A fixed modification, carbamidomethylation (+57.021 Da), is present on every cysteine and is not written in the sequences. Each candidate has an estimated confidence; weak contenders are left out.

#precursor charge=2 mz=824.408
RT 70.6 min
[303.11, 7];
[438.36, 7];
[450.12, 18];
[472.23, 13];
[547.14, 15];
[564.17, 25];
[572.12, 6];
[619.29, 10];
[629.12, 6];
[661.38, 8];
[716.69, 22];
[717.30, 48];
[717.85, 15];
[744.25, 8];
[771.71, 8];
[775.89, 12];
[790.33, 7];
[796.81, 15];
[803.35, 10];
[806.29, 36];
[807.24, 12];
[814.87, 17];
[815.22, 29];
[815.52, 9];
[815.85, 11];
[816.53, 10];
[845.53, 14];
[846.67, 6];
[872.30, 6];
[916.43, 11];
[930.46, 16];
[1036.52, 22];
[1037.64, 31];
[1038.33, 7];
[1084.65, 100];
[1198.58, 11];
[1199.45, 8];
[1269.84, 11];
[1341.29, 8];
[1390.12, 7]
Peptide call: FCAANPAAADVQIATK, 0.90
Bonds covered: 6 of 15
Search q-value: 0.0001
Protein match: NADP-dependent oxidoreductase domain-containing protein (AB1Y20_017260, A0AB34JLK4)
Position in protein: 112-127
Stretches of unproven order: F1-A3, A9-K16
Peak annotations: 450.12 (b4), 547.14 (b5-NH3), 564.17 (b5), 661.38 (b6), 803.35 (b8), 815.22 (precursor-H2O 2+), 845.53 (y8), 846.67 (y8 isotope), 916.43 (y9), 1084.65 (y11), 1198.58 (y12), 1269.84 (y13)

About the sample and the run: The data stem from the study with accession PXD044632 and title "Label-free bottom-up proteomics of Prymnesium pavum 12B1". organism=Prymnesium parvum. Proteolytic enzyme: trypsin. The spectra come from Orbitrap Fusion, and fragmentation was by CID. Fragment masses are of low resolution, good to about 0.5 m/z.